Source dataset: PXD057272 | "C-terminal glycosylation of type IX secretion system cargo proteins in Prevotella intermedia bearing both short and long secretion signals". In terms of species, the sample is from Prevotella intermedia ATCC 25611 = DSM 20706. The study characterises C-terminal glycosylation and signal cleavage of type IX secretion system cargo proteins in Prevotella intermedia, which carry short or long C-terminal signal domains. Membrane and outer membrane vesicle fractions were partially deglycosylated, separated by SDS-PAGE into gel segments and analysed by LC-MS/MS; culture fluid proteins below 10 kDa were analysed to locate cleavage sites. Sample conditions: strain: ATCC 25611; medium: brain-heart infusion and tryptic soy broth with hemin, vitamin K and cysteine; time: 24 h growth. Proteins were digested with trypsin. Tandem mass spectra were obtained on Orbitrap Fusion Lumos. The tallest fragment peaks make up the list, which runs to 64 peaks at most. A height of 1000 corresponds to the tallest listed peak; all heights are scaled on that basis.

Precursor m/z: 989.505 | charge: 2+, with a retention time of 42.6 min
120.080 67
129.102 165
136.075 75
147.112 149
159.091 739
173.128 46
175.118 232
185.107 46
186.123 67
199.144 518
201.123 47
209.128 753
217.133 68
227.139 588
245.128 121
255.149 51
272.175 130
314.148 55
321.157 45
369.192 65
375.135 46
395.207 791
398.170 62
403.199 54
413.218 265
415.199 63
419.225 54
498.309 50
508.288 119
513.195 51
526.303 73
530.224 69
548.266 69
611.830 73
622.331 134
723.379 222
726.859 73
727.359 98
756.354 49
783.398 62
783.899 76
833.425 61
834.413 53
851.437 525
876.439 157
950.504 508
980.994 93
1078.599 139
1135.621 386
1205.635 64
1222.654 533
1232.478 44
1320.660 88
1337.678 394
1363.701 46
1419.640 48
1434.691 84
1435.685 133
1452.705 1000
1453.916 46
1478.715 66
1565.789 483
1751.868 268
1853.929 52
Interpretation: [Delta:H(2)C(2)]-VTWIDDSGKVQTNLGYR
ID confidence: 0.90
Close rivals: none close
Mods: an acetaldehyde adduct on the N-terminus
Calculated mass: 1976.9956 Da
Explained intensity: 86%
Observed mass: 1976.995 Da
Order not shown by the fragments: V1-T2, G15-Y16
Labelled peaks: y1 at 175.118 | y3 at 395.207 | y4 at 508.288 | y5 at 622.331 | y6 at 723.379 | y7 at 851.437 | y8 at 950.504 | y9 at 1078.599 | y10 at 1135.621 | y11 at 1222.654 | y11++ at 611.830 | y12 at 1337.678 | y13 at 1452.705 | y13++ at 726.859 | y14 at 1565.789 | y14++ at 783.398 | y15 at 1751.868 | y15++ at 876.439 | b2 at 227.139 | b3 at 413.218 | b4 at 526.303 | b6 at 756.354 | y2-NH3 at 321.157 | y7-H2O at 833.425 | y7-NH3 at 834.413 | y11-NH3 at 1205.635 | y12-NH3 at 1320.660 | y13-H2O at 1434.691 | y13-NH3 at 1435.685 | b2-H2O at 209.128 | b14-NH3++ at 783.899 | a2 at 199.144 | a4 at 498.309 | precursor-NH3++ at 980.994 | int(GK) at 186.123 | int(WID) at 415.199 | int(WIDD) at 530.224 | immonium Y at 136.075 | immonium W at 159.091 | y13++ 13C at 727.359